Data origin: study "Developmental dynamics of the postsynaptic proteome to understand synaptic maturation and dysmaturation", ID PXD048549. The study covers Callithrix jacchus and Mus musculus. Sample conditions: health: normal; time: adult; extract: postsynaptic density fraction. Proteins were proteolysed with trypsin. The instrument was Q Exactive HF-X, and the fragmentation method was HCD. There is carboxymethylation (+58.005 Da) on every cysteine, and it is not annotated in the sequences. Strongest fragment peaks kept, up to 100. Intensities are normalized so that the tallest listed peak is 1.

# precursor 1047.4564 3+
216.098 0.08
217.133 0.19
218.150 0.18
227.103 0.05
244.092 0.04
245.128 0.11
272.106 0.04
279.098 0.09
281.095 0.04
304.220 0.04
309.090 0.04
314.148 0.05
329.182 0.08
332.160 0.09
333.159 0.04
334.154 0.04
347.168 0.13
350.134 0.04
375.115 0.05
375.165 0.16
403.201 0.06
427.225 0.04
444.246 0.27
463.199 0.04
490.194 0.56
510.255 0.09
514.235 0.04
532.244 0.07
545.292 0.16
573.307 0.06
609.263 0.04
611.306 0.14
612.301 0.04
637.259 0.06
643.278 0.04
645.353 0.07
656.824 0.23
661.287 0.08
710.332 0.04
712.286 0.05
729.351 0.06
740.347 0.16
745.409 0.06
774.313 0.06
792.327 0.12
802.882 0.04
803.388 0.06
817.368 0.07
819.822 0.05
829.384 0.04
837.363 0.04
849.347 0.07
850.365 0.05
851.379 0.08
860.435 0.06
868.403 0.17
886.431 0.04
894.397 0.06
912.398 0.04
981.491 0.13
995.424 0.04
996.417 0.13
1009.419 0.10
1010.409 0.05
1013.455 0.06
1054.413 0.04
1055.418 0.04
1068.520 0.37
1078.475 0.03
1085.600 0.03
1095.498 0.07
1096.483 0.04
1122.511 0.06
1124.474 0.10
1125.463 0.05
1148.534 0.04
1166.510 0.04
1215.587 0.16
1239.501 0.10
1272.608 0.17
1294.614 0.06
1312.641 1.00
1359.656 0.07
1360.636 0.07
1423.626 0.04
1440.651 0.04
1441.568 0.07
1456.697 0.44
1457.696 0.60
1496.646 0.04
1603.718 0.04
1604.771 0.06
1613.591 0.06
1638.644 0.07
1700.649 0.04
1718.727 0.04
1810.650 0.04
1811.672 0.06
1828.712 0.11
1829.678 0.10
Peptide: CKLEEMGFQDSDGDSQPFSLQETYEAK [0.90]
Modified residues: only the fixed ones; Elemental formula: C133H198N32O52S2; Precursor error: +6.3 ppm; Precursor neutral mass: 3139.347 Da; Order not shown by the fragments: C1-L3, S11-D12, G13-S15, Y24-E25, A26-K27
Fragment assignments: 216.098 int(SQ), 217.133 int(PF-28), 218.150 y2, 244.092 int(QD), 245.128 int(PF), 272.106 b2-18, 314.148 int(PFS-18), 329.182 y3-18, 332.160 int(PFS), 375.115 int(DSDG), 403.201 b3, 490.194 b8-17^2+, 510.255 y4, 514.235 b4-18, 532.244 b4, 573.307 int(PFSLQ), 611.306 y5, 643.278 b5-18, 656.824 y11^2+, 661.287 b5, 712.286 b12-18^2+, 740.347 y6, 774.313 b6-18, 792.327 b6, 849.347 b7, 851.379 y7-17, 868.403 y7, 981.491 y8, 996.417 b8, 1068.520 y9, 1096.483 a9, 1124.474 b9, 1215.587 y10, 1239.501 b10, 1312.641 y11, 1441.568 b12, 1700.649 b15, 1811.672 b16-17, 1828.712 b16